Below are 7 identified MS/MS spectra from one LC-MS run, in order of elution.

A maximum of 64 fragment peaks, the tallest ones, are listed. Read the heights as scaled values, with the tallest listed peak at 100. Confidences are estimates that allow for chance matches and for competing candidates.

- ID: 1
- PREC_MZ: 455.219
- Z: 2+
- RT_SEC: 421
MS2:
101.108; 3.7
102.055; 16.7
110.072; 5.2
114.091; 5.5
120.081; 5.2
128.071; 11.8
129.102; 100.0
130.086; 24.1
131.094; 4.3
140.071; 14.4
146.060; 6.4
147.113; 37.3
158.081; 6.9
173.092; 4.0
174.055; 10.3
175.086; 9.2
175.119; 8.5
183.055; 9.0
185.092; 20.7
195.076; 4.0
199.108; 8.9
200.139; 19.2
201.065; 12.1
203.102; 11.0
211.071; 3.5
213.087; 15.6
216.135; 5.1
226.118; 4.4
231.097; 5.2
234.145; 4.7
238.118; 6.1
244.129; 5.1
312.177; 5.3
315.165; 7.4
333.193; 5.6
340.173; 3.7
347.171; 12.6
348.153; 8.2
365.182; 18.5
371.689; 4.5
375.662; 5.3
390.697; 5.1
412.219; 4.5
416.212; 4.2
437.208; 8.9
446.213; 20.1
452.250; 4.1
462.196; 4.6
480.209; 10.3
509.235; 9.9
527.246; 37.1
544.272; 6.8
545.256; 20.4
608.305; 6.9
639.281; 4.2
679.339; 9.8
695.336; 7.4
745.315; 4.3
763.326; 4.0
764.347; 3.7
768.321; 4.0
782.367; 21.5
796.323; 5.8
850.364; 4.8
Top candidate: ETAKDW[+31.9898]K
Estimated probability: 90%
Elemental formula: C39H60N10O15
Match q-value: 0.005
Explained peaks: 129.102 y1-H2O | 147.113 y1 | 527.246 b5-H2O | 130.086 y1-NH3 | 545.256 b5 | 446.213 parent-H2O^2+ | 365.182 y2 | 102.055 a1 | 213.087 b2-H2O | 347.171 y2-H2O | 203.102 a2 | 480.209 y3 | 679.339 y5 | 348.153 y2-NH3 | 315.165 int AKD | 608.305 y4 | 231.097 b2 | 390.697 y6^2+ | 462.196 y3-H2O | 412.219 b4-H2O | 745.315 b6-H2O | 416.212 int TAKD | 763.326 b6 | 101.108 imm. K | 340.173 y5^2+

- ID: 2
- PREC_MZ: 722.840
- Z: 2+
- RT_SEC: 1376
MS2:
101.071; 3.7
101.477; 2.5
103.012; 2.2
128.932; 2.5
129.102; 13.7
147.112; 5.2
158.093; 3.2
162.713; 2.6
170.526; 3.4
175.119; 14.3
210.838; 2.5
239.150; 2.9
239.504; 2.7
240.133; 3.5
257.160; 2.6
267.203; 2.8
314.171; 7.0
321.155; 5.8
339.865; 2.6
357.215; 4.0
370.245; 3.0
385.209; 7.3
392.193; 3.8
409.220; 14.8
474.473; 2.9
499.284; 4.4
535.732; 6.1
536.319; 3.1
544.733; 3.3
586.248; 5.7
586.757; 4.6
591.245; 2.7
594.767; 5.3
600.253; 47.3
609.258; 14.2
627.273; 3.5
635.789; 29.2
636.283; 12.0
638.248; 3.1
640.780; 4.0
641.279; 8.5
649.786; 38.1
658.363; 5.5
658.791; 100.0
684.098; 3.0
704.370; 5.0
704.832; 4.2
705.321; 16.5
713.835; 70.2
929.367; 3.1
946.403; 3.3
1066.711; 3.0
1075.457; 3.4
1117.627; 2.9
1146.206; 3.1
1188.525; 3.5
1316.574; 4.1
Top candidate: KQIEQYNQEVK with a calcium ion in place of two protons (+37.947 Da) (unlocalised)
Estimated probability: 90%
Explained peaks: 658.791 y10^2+ | 713.835 parent-H2O^2+ | 600.253 b9^2+ | 649.786 b10^2+ | 129.102 y1-H2O | 641.279 b10-NH3^2+ | 314.171 b5^2+ | 586.248 y9-NH3^2+ | 594.767 y9^2+ | 147.112 y1 | 499.284 b4 | 1316.574 y10 | 640.780 b10-H2O^2+ | 101.071 imm. Q | 1188.525 y9 | 240.133 b2-NH3 | 946.403 y7 | 638.248 y5-NH3 | 929.367 y7-NH3 | 370.245 b3 | 239.150 b2-H2O | 591.245 b9-H2O^2+ | 257.160 b2

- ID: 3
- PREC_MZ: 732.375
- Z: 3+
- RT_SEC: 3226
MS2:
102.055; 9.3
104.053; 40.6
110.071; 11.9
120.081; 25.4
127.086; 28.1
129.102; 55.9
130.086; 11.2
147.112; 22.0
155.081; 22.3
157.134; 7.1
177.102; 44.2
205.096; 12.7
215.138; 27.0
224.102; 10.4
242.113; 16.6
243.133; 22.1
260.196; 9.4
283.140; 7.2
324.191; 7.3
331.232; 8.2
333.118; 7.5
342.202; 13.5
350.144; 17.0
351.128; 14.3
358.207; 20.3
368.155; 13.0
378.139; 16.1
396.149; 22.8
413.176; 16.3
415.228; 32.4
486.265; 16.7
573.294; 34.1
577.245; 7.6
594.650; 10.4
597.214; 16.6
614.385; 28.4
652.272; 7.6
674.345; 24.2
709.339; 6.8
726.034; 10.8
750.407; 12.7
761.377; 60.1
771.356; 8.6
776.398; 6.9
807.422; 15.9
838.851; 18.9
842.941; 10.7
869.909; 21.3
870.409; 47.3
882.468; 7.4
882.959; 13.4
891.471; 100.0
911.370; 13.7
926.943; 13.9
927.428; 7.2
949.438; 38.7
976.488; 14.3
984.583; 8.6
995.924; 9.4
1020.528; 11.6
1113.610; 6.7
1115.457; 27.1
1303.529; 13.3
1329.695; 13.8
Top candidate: GPSGNPANGLSEEGANKPSVALK isolated at M+1
Estimated probability: 99%
Elemental formula: C92H152N28O34
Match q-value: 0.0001
Explained peaks: 891.471 y18^2+ | 129.102 y1-H2O | 614.385 y6 | 127.086 a2 | 396.149 b5-NH3 | 155.081 b2 | 147.112 y1 | 242.113 b3 | 413.176 b5 | 807.422 y16^2+ | 1329.695 y13 | 882.959 y18-NH3^2+ | 750.407 y15^2+ | 130.086 y1-NH3 | 726.034 parent-H2O^3+ | 842.941 y17^2+ | 224.102 b3-H2O | 260.196 y2 | 102.055 imm. E | 984.583 y10 | 331.232 y3 | 882.468 y18-H2O^2+ | 283.140 int NPA

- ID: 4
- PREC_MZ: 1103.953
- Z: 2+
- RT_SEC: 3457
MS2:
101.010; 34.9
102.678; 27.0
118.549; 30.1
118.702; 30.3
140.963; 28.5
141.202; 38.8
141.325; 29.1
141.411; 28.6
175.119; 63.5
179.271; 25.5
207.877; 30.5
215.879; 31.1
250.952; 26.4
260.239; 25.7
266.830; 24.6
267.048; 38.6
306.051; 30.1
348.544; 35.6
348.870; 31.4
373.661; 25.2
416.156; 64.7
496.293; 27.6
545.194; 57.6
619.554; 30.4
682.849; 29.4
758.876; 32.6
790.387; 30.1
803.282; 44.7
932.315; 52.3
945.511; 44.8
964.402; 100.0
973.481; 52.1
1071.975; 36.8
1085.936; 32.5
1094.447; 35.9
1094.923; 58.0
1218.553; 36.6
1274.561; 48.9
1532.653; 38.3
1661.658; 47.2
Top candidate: YDHEEEEGEDDFSQLAHR isolated at M+1
Estimated probability: 99%
Elemental formula: C92H128N26O38
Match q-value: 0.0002
Explained peaks: 964.402 y16^2+ | 416.156 b3 | 175.119 y1 | 1094.923 parent-NH3^2+ | 545.194 b4 | 932.315 b7 | 973.481 y8 | 1274.561 y11 | 803.282 b6 | 1532.653 y13 | 1094.447 parent-H2O^2+ | 496.293 y4

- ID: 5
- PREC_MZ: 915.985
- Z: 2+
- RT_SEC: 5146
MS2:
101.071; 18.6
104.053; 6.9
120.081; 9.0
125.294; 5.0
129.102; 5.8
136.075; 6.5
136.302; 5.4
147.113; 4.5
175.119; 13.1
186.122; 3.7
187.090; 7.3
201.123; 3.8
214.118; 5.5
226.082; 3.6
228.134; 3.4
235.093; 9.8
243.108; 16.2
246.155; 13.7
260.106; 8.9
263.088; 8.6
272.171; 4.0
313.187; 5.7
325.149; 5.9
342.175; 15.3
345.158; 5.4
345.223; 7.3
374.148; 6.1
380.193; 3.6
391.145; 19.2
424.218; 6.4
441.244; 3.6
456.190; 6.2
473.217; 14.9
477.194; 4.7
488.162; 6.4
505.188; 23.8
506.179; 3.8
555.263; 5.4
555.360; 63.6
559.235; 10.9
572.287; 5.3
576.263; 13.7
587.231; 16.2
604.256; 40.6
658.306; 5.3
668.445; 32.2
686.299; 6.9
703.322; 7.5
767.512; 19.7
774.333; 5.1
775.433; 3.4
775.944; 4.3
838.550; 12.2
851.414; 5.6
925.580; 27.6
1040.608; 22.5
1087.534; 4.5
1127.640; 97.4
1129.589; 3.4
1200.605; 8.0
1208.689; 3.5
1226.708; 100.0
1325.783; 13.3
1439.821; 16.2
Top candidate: MMQNVVSDSAVLPLVAR isolated at M+1
Estimated probability: 99%
Elemental formula: C78H136N22O24S2
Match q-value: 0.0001
Explained peaks: 1226.708 y12 | 1127.640 y11 | 555.360 y5 | 604.256 b5 | 668.445 y6 | 925.580 y9 | 505.188 b4 | 1040.608 y10 | 767.512 y7 | 391.145 b3 | 101.071 imm. Q | 243.108 int QN | 1439.821 y14 | 587.231 b5-NH3 | 342.175 int QNV | 473.217 int MQNV | 246.155 y2 | 576.263 a5 | 1325.783 y13 | 175.119 y1 | 838.550 y8 | 235.093 a2 | 260.106 int MQ | 263.088 b2 | 703.322 b6 | 345.223 y3 | 686.299 b6-NH3 | 104.053 imm. M | 488.162 b4-NH3 | 374.148 int MQN | 313.187 int NVV | 214.118 int NV | 477.194 a4 | 186.122 int NV-CO | 441.244 int QNVV | 1208.689 y12-H2O | 775.433 y15-H2O^2+

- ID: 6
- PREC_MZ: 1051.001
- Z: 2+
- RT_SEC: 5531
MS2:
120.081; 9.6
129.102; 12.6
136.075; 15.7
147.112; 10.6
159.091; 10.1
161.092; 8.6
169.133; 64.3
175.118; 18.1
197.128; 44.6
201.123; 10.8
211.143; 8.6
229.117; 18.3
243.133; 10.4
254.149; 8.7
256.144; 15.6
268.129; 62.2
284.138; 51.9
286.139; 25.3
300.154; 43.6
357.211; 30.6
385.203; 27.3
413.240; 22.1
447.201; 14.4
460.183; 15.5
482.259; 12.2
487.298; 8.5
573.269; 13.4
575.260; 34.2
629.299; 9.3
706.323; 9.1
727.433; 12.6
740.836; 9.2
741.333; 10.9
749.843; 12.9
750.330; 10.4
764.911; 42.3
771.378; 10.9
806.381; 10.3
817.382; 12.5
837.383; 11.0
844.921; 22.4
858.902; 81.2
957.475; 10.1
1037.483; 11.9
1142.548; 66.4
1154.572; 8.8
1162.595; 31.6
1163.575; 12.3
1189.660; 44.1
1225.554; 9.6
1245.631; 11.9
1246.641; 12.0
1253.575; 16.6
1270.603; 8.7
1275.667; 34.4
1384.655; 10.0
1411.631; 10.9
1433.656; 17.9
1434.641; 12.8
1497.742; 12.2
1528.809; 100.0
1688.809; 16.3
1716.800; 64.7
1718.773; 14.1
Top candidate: TSPVPWYQPLDTSHWSLS
Estimated probability: 90%
Elemental formula: C98H137N23O29
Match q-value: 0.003
Explained peaks: 858.902 y14^2+ | 1142.548 y10 | 1716.800 y14 | 268.129 b3-H2O | 575.260 int PWYQ | 357.211 a4 | 385.203 b4 | 286.139 b3 | 1433.656 y12 | 1253.575 y11-NH3 | 136.075 imm. Y | 447.201 int PWY | 817.382 y7 | 482.259 b5 | 771.378 int PVPWYQ | 201.123 y2-H2O | 159.091 imm. W | 629.299 y5 | 1270.603 y11 | 161.092 a2

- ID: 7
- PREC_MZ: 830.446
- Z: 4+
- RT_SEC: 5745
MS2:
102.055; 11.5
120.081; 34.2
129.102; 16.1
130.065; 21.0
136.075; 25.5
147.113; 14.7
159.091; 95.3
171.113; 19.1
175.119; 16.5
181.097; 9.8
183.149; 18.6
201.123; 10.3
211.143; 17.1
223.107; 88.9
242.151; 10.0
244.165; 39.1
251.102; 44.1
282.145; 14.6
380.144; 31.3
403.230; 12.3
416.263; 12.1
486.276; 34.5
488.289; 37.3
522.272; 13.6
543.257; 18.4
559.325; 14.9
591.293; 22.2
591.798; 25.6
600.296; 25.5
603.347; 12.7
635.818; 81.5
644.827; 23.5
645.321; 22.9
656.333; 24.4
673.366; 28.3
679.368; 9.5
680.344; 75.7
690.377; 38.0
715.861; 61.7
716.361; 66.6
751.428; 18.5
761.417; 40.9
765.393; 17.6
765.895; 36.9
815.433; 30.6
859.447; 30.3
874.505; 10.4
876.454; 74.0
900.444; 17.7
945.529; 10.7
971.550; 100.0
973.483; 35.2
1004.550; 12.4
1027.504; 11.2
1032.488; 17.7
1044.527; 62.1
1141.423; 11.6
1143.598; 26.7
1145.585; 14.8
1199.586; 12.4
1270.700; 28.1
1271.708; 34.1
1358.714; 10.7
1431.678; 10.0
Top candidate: IPTPQTIYESSAAAVVASATSPTTPLASTVVER isolated at M+3
Estimated probability: 90%
Elemental formula: C145H239N37O51
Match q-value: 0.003
Explained peaks: 971.550 y9 | 761.417 y7 | 690.377 y6 | 486.276 y9^2+ | 1271.708 y12 isotope | 380.144 int YES | 1270.700 y12 | 136.075 imm. Y | 183.149 a2 | 751.428 b7 | 211.143 b2 | 175.119 y1 | 603.347 y5 | 1199.586 b11-H2O | 403.230 y3 | 102.055 imm. E | 874.505 y8 | 242.151 int AAV | 679.368 y13^2+

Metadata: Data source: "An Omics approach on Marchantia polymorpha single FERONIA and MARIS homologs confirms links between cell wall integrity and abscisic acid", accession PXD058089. The sample material stems from Marchantia polymorpha. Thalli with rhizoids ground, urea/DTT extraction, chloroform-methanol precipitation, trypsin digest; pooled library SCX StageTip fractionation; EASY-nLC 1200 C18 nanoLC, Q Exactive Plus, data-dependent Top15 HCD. The sample: run type: fraction series; material: thallus with rhizoids; pooled conditions: Tak-1, Tak-2, Mpfer-1, Mpmri-1; extract: strong cation exchange fractionation; fraction: SCX fraction 7. Digested with trypsin. Acquisition: HCD on Q Exactive Plus.